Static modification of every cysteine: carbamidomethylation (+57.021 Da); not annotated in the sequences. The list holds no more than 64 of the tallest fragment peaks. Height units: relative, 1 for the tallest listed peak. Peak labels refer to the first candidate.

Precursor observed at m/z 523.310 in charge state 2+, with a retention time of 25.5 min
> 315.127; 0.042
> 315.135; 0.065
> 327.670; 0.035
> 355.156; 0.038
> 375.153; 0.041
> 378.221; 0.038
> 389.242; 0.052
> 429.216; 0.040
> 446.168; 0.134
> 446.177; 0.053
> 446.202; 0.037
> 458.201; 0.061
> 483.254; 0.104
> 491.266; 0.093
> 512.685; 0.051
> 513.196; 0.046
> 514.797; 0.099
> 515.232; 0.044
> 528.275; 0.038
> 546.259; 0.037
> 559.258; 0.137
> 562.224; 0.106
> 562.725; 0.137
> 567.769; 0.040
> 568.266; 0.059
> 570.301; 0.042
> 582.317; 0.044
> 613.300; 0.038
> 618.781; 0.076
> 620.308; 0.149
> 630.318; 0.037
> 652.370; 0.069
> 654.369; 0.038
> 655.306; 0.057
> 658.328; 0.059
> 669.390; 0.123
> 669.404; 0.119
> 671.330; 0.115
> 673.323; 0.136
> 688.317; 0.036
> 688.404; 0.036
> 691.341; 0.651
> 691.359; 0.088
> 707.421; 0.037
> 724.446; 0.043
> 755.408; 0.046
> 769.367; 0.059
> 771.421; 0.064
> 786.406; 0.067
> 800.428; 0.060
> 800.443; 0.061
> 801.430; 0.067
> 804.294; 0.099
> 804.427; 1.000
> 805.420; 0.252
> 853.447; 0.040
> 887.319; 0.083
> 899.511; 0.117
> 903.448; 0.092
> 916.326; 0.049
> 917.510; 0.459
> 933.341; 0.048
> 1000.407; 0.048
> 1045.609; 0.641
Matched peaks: 491.266 is y4 | 620.308 is y5 +E | 691.341 is y6 +A | 804.427 is y7 +I | 917.510 is y8 +I | 669.390 is b6 | 800.428 is b7 +M | 899.511 is b8 +V | 673.323 is y6-H2O | 786.406 is y7-H2O | 652.370 is b6-NH3 | 514.797 is precursor-NH3^2 | 1045.609 is precursor | 315.127 is int. AEN | 446.168 is int. AENM
Peptide: KIIAENMVK [99%]
Modified residues: none; Share of listed intensity explained: 55%; Residues the ladder does not order: none

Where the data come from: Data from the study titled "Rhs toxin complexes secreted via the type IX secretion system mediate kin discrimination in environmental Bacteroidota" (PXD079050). Origin (species): Chryseobacterium nematophagum. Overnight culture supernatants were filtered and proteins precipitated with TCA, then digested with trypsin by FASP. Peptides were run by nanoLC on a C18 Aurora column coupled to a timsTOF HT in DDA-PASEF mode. Sample details: material: culture supernatant (secreted proteins); genotype: wild type; time: overnight culture; extract: TCA precipitation. Digestion of the proteins employed trypsin. The peptides were measured on timsTOF HT.